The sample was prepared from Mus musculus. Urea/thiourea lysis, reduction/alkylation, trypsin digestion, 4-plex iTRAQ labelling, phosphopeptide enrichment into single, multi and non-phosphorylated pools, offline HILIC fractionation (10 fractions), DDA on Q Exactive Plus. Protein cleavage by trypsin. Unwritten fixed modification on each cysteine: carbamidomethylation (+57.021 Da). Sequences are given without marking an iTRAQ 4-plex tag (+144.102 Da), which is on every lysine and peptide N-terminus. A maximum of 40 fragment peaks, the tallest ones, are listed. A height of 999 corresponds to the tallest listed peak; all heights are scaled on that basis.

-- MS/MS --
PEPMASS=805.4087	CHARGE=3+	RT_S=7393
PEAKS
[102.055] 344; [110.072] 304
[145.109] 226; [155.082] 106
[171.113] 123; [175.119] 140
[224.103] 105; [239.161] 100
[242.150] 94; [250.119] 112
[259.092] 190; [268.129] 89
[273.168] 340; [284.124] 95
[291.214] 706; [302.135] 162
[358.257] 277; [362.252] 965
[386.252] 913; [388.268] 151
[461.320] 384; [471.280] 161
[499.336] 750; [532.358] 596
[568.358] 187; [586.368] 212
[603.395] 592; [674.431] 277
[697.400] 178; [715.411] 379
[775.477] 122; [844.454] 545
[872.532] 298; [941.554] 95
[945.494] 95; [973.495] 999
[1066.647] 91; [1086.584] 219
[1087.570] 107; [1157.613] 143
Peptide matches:
1. GAILSEEELAAM(+15.99)S(+79.97)PTAAAVAK: firm, 99%
Formula: C95[13C]6H173N24[15N]2O37PS
Taxon: Mus musculus
Neutral mass: 2413.204 Da
Order taken from the database: G1-A2, A11-S13
Labelled peaks: 291.214 is y_1, 362.252 is y_2, 461.320 is y_3, 532.358 is y_4, 603.395 is y_5, 674.431 is y_6, 775.477 is y_7, 872.532 is y_8, 273.168 is b_2, 386.252 is b_3, 499.336 is b_4, 586.368 is b_5, 715.411 is b_6, 844.454 is b_7, 973.495 is b_8, 1086.584 is b_9, 1157.613 is b_10, 941.554 is y_9-H3PO4, 471.280 is y_9-H3PO4^2, 568.358 is b_5-H2O, 697.400 is b_6-H2O, 358.257 is a_3, 945.494 is a_8, 171.113 is internal-AV, 242.150 is internal-AAV, 259.092 is internal-EE, 102.055 is imm E, 145.109 is cleaved tag